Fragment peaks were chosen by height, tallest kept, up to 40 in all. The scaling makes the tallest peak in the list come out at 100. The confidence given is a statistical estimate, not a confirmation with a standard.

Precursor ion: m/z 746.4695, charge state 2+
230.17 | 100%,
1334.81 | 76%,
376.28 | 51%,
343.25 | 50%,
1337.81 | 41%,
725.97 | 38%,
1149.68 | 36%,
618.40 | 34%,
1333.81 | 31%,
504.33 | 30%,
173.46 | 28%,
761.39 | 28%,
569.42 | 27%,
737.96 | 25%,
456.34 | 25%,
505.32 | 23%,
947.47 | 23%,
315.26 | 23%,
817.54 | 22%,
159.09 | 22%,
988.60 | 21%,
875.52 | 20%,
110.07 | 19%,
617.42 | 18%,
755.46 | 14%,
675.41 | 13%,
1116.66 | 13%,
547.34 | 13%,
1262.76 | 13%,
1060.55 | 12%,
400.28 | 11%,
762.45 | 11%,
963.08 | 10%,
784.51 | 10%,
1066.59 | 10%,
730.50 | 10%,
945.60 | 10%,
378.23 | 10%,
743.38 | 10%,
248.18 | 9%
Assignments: 230.17 intact tag, 315.26 a1, 343.25 b1, 376.28 y1, 400.28 b2, 504.33 y2, 547.34 b3, 617.42 y3, 675.41 b4, 730.50 y4, 737.96 parent-17^2+, 817.54 y5, 875.52 b6, 945.60 y6, 988.60 b7, 1116.66 b8, 1149.68 y8
Putative peptide: (+229.16)-IGFQSLIQK(+229.16), probability 0.99
Chemical formula: C64[13C]8H120N14[15N]2O17
Precursor error: +1.2 ppm
Intensity explained: 47%
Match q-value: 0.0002
Source protein: Myotubularin-related protein 12 (MTMR12, Q9C0I1)
Location: 417-425
Precursor neutral mass: 1490.924 Da

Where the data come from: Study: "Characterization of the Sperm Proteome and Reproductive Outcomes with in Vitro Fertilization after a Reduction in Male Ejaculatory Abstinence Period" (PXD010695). Species: Homo sapiens. Sample details: material: sperm from semen; clinical group: normal. Proteolytic enzyme: trypsin. The measurements used Orbitrap Fusion as the mass spectrometer and HCD for fragmentation.